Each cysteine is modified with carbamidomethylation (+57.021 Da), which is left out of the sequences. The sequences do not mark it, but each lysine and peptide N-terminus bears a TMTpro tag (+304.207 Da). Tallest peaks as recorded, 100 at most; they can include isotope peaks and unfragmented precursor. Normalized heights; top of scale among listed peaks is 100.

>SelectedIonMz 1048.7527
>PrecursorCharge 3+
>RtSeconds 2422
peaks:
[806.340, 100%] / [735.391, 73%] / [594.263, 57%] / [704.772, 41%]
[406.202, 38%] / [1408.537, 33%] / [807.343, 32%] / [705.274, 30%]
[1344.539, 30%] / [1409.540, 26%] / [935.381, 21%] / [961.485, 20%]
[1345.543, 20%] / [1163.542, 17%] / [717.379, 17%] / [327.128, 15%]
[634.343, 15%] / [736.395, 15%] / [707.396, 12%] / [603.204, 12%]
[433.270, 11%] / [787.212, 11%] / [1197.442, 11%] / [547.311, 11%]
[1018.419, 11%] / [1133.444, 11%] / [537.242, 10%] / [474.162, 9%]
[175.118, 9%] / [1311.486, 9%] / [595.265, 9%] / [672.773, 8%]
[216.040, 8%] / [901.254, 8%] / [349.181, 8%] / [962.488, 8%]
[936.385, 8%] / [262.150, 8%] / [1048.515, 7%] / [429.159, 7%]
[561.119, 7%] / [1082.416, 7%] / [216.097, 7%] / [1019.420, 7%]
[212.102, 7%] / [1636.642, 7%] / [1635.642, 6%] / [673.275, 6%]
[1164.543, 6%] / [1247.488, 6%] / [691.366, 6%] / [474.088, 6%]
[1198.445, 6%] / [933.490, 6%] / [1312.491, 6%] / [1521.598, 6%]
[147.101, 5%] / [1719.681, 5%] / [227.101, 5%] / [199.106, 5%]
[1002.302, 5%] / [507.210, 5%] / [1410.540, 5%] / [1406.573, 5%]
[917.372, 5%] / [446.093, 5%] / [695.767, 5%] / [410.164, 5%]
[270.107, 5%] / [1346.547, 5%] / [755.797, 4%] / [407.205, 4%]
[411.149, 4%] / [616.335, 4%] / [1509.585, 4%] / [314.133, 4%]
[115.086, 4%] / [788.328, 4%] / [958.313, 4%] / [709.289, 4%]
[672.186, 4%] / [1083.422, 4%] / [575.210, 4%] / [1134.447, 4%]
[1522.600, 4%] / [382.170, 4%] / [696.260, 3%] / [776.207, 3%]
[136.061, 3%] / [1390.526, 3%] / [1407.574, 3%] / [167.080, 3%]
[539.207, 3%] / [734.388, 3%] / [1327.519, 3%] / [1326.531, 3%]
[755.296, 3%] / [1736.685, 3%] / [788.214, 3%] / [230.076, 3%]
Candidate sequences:
1. QNSTPESDY[Phospho]DNTPNDM[Oxidation]EPDGMGSSR, 0.99
Chemical formula: C115[13C]7H188N33[15N]2O56PS2; Theoretical neutral mass: 3143.2294 Da; Precursor error: +2.2 ppm; Share of listed intensity explained: 92%; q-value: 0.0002; From protein: ARF GTPase-activating protein GIT2 (GIT2, Q14161); Protein positions: 584-608; Species: Homo sapiens; Order not fixed by the main ion series: P5-E6, S7-D8
Explained peaks: 175.118: y1; 262.150: y2; 349.181: y3; 406.202: y4; 537.242: y5; 594.263: y6; 709.289: y7; 806.340: y8; 935.381: y9; 1082.416: y10; 1197.442: y11; 1311.486: y12; 1408.537: y13; 704.772: y13^2; 1509.585: y14; 755.296: y14^2; 433.270: b1; 547.311: b2; 634.343: b3; 735.391: b4; 961.485: b6; 1163.542: b8; 1406.573: b9; 1521.598: b10; 1635.642: b11; 1736.685: b12; 788.328: y8-18; 917.372: y9-18; 1018.419: y10-64; 1133.444: y11-64; 1247.488: y12-64; 1344.539: y13-64; 1390.526: y13-18; 672.773: y13-64^2; 695.767: y13-18^2; 696.260: y13-17^2; 616.335: b3-18; 717.379: b4-18; 707.396: a4; 933.490: a6; 199.106: internal TP; 212.102: internal PN; 216.097: internal NT; 227.101: internal PE; 230.076: internal DN; 270.107: internal PDG; 314.133: internal PES; 327.128: internal PND; 429.159: internal PESD; 446.093: internal SDY[Phospho]; 474.088: internal DY[Phospho]D; 474.162: internal PNDM[Oxidation]; 561.119: internal SDY[Phospho]D; 603.204: internal PNDM[Oxidation]E; 672.186: internal PESDY[Phospho]; 787.212: internal PESDY[Phospho]D; 216.040: immonium Y(ph); 407.205: y4 13C; 595.265: y6 13C; 673.275: y13-64^2 13C; 705.274: y13^2 13C; 736.395: b4 13C; 755.797: y14^2 13C; 788.214: internal PESDY[Phospho]D 13C; 807.343: y8 13C; 936.385: y9 13C; 962.488: b6 13C; 1019.420: y10-64 13C; 1083.422: y10 13C; 1134.447: y11-64 13C; 1164.543: b8 13C; 1198.445: y11 13C; 1312.491: y12 13C; 1345.543: y13-64 13C; 1346.547: y13-64 13C2; 1407.574: b9 13C; 1409.540: y13 13C; 1410.540: y13 13C2; 1522.600: b10 13C; 1636.642: b11 13C

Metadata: Origin (species): Homo sapiens. The sample: material: pancreatic cancer cells. The digesting enzyme was trypsin. Spectra from Orbitrap Exploris 480, fragmentation method HCD.